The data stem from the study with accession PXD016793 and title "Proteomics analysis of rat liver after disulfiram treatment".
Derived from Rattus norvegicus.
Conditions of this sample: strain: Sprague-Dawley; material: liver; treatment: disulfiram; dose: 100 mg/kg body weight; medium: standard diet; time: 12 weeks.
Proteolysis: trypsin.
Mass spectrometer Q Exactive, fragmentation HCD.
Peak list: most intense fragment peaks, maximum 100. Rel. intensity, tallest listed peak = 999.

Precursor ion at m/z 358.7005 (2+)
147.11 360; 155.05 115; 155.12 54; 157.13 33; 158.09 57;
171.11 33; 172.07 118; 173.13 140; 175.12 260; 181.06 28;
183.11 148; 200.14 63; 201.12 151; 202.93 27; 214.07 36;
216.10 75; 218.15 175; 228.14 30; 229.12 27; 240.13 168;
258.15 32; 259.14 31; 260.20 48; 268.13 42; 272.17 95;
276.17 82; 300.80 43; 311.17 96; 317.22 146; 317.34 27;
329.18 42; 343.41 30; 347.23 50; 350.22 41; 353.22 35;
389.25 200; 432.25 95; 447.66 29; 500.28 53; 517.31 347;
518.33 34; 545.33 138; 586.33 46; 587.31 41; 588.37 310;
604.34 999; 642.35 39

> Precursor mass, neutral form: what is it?
715.386 Da, i.e. (m/z − 1.00728) × 2.

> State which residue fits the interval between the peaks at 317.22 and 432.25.
The step is 115.03; aspartate (D) has residue mass 115.03 and matches it.

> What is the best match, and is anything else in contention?
GNLDVAK (98%)

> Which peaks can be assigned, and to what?
147.11 = y1; 155.05 = b2-NH3; 172.07 = b2; 200.14 = y2-H2O; 201.12 = y2-NH3; 218.15 = y2; 268.13 = b3-NH3; 317.22 = y3; 432.25 = y4; 545.33 = y5; 642.35 = y6-NH3

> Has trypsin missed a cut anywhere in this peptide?
Zero missed sites.

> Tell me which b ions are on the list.
b2.

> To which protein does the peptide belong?
Major urinary protein (P02761), residues 27 to 33 (other genes whose proteins hold it: 2).